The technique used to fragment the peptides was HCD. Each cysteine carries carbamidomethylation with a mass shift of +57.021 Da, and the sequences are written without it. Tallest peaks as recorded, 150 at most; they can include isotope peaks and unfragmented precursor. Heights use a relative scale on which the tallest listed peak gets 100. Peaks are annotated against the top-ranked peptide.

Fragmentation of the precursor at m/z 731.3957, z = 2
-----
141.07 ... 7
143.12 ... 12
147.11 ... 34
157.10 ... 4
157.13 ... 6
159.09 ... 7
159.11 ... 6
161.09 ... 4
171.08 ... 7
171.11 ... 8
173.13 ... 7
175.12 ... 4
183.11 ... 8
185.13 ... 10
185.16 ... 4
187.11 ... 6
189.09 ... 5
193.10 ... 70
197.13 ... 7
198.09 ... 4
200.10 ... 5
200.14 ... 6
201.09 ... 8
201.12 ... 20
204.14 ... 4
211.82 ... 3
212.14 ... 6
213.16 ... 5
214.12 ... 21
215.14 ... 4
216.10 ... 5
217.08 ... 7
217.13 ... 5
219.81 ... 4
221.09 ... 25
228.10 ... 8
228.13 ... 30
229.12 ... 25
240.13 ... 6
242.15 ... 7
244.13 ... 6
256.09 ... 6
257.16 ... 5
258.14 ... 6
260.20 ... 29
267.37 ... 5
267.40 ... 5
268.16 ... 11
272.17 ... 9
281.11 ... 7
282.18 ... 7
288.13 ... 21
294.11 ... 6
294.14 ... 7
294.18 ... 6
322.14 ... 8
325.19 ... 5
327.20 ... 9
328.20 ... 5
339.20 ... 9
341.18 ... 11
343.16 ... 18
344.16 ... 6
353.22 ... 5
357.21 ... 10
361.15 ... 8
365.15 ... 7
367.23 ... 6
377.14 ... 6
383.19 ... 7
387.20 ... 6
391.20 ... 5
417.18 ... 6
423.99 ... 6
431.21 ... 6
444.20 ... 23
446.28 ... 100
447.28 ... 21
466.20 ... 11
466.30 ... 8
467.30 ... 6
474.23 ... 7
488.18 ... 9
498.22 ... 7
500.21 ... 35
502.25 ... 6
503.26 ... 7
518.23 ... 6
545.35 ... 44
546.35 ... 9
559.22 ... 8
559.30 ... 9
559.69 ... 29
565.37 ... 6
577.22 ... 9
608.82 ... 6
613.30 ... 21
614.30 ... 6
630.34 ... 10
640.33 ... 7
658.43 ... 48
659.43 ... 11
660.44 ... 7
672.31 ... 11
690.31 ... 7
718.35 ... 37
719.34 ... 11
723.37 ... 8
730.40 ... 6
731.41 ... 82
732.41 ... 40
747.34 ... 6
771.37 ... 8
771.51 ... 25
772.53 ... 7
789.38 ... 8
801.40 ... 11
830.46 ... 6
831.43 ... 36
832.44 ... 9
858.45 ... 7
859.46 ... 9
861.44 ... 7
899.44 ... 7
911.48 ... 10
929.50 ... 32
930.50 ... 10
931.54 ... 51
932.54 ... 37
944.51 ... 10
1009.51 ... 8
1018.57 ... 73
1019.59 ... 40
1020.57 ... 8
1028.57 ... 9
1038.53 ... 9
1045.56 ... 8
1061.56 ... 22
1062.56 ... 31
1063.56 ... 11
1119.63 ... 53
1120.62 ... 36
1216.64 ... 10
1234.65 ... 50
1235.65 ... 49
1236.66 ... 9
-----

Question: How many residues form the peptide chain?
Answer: The peptide has 13 residues.

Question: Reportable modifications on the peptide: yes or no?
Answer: None to report.

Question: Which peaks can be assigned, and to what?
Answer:
mz,ion
147.11,y1 +K
260.20,y2 +L
446.28,y3 +W
545.35,y4 +V
658.43,y5 +L
771.51,y6 +I
931.54,y7 +C
1018.57,y8 +S
1119.63,y9 +T
1234.65,y10 +D
228.13,b3 +GGL
343.16,b4 +D
444.20,b5 +T
1216.64,y10-H2O
608.82,y10-H2O²⁺
200.14,a3
361.15,int SCI
387.20,int CIL
474.23,int SCIL
159.09,imm. W
447.28,y3 iso1
546.35,y4 iso1
659.43,y5 iso1
660.44,y5 iso2
932.54,y7 iso1
1120.62,y9 iso1
1235.65,y10 iso1
1236.66,y10 iso2

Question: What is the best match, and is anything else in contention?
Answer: GGLDTSCILVWLK (confidence 99%)